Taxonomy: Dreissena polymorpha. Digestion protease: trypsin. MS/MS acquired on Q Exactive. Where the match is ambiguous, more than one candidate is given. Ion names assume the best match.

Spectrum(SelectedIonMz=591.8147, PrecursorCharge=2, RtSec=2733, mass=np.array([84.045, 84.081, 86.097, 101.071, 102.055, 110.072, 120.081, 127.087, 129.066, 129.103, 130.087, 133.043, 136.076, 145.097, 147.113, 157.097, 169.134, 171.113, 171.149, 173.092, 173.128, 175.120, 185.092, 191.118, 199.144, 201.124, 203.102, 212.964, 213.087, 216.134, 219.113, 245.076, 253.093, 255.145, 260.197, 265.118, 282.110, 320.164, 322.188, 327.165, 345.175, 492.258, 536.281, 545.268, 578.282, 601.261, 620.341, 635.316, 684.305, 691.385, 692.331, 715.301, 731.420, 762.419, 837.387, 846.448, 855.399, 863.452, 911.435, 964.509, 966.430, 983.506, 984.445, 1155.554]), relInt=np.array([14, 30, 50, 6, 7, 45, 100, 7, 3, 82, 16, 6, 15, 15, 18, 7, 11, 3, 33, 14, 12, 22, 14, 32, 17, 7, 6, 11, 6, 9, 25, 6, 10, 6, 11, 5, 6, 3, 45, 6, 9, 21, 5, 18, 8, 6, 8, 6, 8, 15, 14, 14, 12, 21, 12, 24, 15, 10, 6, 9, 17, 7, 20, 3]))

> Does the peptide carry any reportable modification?
Yes, list carbamidomethylation on C7.

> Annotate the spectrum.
[(120.08, "imm F"), (129.10, "y1-18"), (86.10, "imm L/I"), (191.12, "a2"), (84.08, "imm K-17"), (219.11, "b2"), (846.45, "y8-17"), (762.42, "y7"), (147.11, "y1"), (545.27, "b6-18"), (130.09, "y1-17"), (691.39, "y6"), (260.20, "y2"), (863.45, "y8"), (964.51, "y9"), (345.18, "internal ATTA"), (620.34, "y5"), (133.04, "imm C(cam)"), (320.16, "b3")]

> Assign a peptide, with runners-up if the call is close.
{"FATTAAC(cam)TVLK": "high, 99%"}

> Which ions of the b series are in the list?
b2 and b3.

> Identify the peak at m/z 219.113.
You are looking at b2 at m/z 219.113, which corresponds to the first 2 residues (FA), charge 1+.

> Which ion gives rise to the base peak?
m/z 120.081 = imm F; the immonium ion of phenylalanine.